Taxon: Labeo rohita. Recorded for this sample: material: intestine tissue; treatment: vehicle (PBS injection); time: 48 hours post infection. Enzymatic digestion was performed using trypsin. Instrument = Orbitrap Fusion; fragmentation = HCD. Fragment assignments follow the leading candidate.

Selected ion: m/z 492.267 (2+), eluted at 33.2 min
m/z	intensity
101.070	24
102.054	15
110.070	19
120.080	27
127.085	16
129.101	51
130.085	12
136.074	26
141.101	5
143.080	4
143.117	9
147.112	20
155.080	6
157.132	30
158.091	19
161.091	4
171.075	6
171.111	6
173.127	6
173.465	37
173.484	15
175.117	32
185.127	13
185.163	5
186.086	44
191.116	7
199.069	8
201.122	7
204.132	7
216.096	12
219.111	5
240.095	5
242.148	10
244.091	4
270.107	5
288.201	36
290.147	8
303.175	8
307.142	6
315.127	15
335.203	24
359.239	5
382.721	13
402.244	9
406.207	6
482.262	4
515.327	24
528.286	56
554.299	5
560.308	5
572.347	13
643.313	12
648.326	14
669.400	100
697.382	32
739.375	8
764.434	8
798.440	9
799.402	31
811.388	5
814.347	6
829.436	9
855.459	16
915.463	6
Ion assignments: y1 at 175.117, y3 at 303.175, y4 at 402.244, y5 at 515.327, y6 at 572.347, y7 at 669.400, y7++ at 335.203, y8 at 798.440, y9 at 855.459, b2 at 186.086, b3 at 315.127, a1 at 101.070, a2 at 158.091, E immonium at 102.054
Best hit: [Carbamidomethyl]-AGEPGLVGAR
P(correct): 85%
PTMs: carbamidomethylation on the N-terminus | Formula: C41H70N14O14 | Calculated monoisotopic mass: 982.5196 Da | Matched intensity: 35% | Backbone bonds with an ion: 8 of 9 | Order not fixed by the main ion series: G8-A9